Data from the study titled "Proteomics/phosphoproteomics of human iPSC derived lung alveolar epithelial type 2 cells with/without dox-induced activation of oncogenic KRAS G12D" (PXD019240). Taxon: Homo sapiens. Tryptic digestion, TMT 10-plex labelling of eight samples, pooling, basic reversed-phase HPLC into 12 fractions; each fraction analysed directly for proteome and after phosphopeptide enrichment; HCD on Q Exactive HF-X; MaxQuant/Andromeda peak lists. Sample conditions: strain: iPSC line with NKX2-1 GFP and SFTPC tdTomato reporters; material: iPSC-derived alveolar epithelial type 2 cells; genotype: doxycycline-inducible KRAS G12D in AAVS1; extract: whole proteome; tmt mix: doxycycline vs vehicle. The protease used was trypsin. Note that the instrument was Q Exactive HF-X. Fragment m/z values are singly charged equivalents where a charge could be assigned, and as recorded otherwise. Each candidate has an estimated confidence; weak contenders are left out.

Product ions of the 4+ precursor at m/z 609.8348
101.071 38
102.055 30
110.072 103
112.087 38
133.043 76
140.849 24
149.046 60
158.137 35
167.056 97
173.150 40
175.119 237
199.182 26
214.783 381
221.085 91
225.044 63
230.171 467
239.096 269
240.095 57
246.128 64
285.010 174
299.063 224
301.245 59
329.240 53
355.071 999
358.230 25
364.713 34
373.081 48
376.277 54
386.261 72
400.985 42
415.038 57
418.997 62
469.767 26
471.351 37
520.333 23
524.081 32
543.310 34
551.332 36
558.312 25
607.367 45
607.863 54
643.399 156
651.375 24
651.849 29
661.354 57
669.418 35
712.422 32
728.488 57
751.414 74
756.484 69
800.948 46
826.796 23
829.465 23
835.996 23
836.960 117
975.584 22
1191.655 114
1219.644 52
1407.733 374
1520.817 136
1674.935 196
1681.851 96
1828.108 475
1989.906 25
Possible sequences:
1. LK[TMT6plex]DGLC[Carbamidomethyl]LSESETVNK[TMT6plex]ER, probability 99%
Mods: a TMT 6/10/11-plex tag on K2, carbamidomethylation on C6 and a TMT 6/10/11-plex tag on K15 | Intensity explained: 28% | Bond coverage: 8 of 16 | Taxon: Homo sapiens | Observed mass: 2435.310 Da | Residues the ladder does not order: L1-K2, D3-G4, S8-E9, S10-E11, T12-E16
Peak labels:
ion	m/z
Imm-E	102.055
Imm-R-17	112.087
Imm-C(cam)	133.043
y1	175.119
intact tag	230.171
b2	471.351
b4	643.399
y9-18(2+)	651.849
a5	728.488
b5	756.484
y6	975.584
y8	1191.655
y10	1407.733
y11	1520.817